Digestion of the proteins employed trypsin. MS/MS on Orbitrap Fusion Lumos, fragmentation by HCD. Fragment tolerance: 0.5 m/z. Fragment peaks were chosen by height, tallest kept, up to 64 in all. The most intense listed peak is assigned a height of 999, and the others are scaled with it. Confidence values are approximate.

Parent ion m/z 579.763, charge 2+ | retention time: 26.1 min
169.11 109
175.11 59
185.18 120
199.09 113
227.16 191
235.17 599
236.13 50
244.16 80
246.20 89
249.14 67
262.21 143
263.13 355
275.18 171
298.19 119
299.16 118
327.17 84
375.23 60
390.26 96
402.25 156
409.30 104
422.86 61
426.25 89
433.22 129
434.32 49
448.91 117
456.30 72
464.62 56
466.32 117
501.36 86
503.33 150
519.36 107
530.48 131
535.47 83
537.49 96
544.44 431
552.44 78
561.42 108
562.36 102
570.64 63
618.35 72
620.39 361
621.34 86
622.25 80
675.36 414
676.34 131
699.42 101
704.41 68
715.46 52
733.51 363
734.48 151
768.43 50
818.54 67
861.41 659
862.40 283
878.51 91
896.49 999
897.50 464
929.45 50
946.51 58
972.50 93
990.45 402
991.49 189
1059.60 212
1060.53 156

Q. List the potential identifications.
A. APEWGDQEAR
Reliability: near certain

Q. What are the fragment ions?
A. y1 +R at 175.11 | y2 +A at 246.20 | y3 +E at 375.23 | y4 +Q at 503.33 | y5 +D at 618.35 | y6 +G at 675.36 | y7 +W at 861.41 | y8 +E at 990.45 | y9++ +P at 544.44 | b2 +AP at 169.11 | b3 +E at 298.19 | y8-H2O at 972.50 | b4-H2O at 466.32 | a4 at 456.30 | y6 isotope at 676.34 | y7 isotope at 862.40 | y8 isotope at 991.49

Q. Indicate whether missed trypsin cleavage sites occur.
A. None present.